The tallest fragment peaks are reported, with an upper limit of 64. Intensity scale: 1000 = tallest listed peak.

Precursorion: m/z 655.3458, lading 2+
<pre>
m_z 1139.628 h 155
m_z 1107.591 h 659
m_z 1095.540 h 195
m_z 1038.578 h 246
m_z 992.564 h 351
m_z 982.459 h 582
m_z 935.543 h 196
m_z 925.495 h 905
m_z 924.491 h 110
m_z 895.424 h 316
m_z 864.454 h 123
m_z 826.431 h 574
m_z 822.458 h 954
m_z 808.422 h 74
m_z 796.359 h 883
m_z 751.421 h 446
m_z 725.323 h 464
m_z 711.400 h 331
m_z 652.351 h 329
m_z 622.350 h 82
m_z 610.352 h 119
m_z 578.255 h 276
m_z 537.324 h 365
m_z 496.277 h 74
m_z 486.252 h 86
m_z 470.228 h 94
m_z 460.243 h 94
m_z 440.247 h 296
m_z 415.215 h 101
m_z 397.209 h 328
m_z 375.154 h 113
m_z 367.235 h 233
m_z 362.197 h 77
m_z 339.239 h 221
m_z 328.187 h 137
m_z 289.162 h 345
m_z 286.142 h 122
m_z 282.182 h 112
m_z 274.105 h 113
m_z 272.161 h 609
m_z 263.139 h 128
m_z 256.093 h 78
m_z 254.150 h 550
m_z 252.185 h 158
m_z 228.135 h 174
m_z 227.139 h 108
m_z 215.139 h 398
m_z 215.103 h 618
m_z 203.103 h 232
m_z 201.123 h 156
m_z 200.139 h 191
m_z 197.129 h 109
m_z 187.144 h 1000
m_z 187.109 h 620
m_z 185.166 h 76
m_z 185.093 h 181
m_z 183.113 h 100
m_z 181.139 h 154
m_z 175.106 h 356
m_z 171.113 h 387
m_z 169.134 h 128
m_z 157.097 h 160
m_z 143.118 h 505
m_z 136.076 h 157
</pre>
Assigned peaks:
y1	181.139
y4	537.324
y5	652.351
y6	751.421
y7	822.458
y8	935.543
y9	992.564
y10	1107.591
b2	203.103
b4	375.154
b2-H2O	185.093
b5-H2O	470.228
a2	175.106
int(TDG-H2O)	256.093
int(TDG)	274.105
int(DGL)	286.142
Top hit: TTDGLAVDWVAR[Label:13C(6)], probability 0.99
Modifications: a heavy SILAC label on R12; Elemental formula: C51[13C]6H90N16O19; Theoretical neutral mass: 1308.6769 Da; Mass error: +0.1 ppm; Explained intensity: 25%; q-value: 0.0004; Protein: Low-density lipoprotein receptor-related protein 4 (LRP4, O75096); Position in protein: 1429-1440; Taxon: Homo sapiens; Precursor neutral mass: 1308.677 Da; Stretches of unproven order: W9-A11

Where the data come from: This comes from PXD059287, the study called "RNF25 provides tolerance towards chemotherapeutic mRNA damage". Sample source (organism): Homo sapiens. Recorded for this sample: strain: HAP1; material: cells; dose: 5 µM; time: 4 hours; extract: diGly (ubiquitin remnant) peptide enrichment. The peptides come from proteins digested with trypsin. Spectra were acquired by HCD fragmentation; the instrument was Q Exactive Plus.